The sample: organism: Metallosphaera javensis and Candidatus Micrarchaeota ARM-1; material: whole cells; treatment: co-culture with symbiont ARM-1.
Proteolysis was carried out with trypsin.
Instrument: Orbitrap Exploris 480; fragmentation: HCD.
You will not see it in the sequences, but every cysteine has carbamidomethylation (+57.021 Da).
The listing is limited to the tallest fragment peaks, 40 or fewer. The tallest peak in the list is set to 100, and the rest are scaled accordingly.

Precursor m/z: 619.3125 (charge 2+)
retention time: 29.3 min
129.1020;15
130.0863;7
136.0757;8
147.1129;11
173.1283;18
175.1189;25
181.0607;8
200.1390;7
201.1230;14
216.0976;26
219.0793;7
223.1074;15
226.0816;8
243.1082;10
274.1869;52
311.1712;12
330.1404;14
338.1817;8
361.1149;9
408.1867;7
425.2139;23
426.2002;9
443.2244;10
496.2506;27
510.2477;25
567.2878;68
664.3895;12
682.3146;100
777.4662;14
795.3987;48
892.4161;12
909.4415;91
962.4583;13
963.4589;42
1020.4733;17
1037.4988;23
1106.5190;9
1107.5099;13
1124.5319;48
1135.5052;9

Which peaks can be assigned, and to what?
682.3146 y6
909.4415 y8
567.2878 y5
795.3987 y7
1124.5319 y10
496.2506 y4
216.0976 int(SQ)
510.2477 y9-18(2+)
175.1189 y1
425.2139 y3
1037.4988 y9
173.1283 a2
1020.4733 y9-17
330.1404 int(SQN)
201.1230 b2
1107.5099 y10-17
892.4161 y8-17
311.1712 b3-18
243.1082 int(QN)
443.2244 b4
1106.5190 y10-18
426.2002 b4-17
338.1817 y2
136.0757 imm. Y
408.1867 y3-17

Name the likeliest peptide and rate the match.
ISQNLDAASYR (almost certain, 99%)

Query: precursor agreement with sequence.
The theoretical m/z is 619.3122, which gives an error of +0.5 ppm.